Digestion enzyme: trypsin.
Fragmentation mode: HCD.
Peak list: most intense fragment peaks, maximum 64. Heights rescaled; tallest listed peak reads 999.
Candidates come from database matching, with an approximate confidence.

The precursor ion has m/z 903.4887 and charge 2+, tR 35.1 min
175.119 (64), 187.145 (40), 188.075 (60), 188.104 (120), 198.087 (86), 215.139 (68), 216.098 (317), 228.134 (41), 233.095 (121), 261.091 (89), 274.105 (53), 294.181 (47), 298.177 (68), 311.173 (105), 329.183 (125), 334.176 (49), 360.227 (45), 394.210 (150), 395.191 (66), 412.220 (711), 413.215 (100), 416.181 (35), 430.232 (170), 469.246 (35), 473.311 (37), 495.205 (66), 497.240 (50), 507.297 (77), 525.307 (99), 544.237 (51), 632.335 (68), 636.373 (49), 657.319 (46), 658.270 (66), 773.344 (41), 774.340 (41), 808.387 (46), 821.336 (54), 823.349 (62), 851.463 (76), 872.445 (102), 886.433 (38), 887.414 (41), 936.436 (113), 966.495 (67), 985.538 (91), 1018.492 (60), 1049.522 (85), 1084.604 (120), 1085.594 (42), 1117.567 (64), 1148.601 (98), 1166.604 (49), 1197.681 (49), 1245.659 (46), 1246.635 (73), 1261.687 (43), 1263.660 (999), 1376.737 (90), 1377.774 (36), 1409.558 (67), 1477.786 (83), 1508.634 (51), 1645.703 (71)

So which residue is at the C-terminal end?
It is lysine (K).

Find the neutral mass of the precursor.
Neutral mass: 1804.963 Da; formula: (m/z − 1.00728) × 2.

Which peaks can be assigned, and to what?
360.227 = y3+ | 473.311 = y4+ | 636.373 = y5+ | 851.463 = y7+ | 966.495 = y8+ | 1166.604 = y10+ | 1263.660 = y11+ | 632.335 = y11++ | 1376.737 = y12+ | 1477.786 = y13+ | 216.098 = b2+ | 329.183 = b3+ | 430.232 = b4+ | 1148.601 = y10-H2O+ | 1245.659 = y11-H2O+ | 1246.635 = y11-NH3+ | 198.087 = b2-H2O+ | 311.173 = b3-H2O+ | 412.220 = b4-H2O+ | 525.307 = b5-H2O+ | 188.104 = a2+ | 187.145 = int TL-CO | 215.139 = int TL | 228.134 = int IN | 298.177 = int IPS

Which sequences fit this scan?
NTLTIPSIDNTYINVK
Conf.: almost certain
Alternatives: -
Likely interfering peptide: TGDAAQIVIGAGINMAM[Oxidation]R/2 at m/z 902.96, with 175.119 = y1+ | 274.105 = b3+ | 416.181 = b5+ | 544.237 = b6+ | 657.319 = b7+ | 808.387 = y7+ | 936.436 = y9+ | 1049.522 = y10+